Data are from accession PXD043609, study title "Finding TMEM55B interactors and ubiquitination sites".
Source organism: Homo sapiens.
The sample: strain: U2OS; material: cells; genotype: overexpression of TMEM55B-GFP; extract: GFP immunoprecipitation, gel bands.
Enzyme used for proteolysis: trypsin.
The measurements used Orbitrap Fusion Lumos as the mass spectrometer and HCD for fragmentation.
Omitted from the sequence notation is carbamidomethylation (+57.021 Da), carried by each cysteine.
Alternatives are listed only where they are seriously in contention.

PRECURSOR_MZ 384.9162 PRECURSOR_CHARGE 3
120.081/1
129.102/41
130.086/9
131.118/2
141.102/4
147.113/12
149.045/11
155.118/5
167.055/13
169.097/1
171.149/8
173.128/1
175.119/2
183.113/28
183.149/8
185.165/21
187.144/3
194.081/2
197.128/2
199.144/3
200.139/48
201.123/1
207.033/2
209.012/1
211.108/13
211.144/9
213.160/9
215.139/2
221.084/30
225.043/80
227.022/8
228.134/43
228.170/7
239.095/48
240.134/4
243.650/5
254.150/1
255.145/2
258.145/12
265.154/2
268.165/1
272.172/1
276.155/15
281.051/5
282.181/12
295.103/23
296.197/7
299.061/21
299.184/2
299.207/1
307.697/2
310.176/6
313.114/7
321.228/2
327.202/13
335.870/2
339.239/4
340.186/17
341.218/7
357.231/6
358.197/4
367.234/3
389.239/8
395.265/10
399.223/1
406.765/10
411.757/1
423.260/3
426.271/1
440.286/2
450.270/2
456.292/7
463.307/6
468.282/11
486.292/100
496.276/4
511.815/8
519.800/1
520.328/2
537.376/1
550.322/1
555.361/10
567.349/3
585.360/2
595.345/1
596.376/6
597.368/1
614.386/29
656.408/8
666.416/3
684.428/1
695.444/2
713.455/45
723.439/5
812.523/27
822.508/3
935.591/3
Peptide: LNLVVKPLEK
Confidence: 0.99
Modifications: none; Precursor error: -0.9 ppm; Matched intensity: 57%; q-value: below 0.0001; From protein: Ubiquitin-like protein 4A (UBL4A, P11441); Protein's organism: Homo sapiens; Neutral mass: 1151.727 Da
Assignments: 147.113 is y(1); 276.155 is y(2); 389.239 is y(3); 486.292 is y(4); 243.650 is y(4)^2; 614.386 is y(5); 307.697 is y(5)^2; 713.455 is y(6); 357.231 is y(6)^2; 812.523 is y(7); 406.765 is y(7)^2; 463.307 is y(8)^2; 520.328 is y(9)^2; 228.134 is b(2); 341.218 is b(3); 440.286 is b(4); 129.102 is y(1)-H2O; 130.086 is y(1)-NH3; 258.145 is y(2)-H2O; 468.282 is y(4)-H2O; 596.376 is y(5)-H2O; 299.184 is y(5)-NH3^2; 695.444 is y(6)-H2O; 511.815 is y(9)-NH3^2; 211.108 is b(2)-NH3; 423.260 is b(4)-NH3; 200.139 is a(2); 171.149 is int. VV-CO; 183.149 is int. PL-CO; 185.165 is int. LV-CO; 199.144 is int. VV; 211.144 is int. PL; 213.160 is int. LV; 228.170 is int. VK; 327.202 is int. NLV; 339.239 is int. KPL; 340.186 is int. PLE; 426.271 is int. NLVV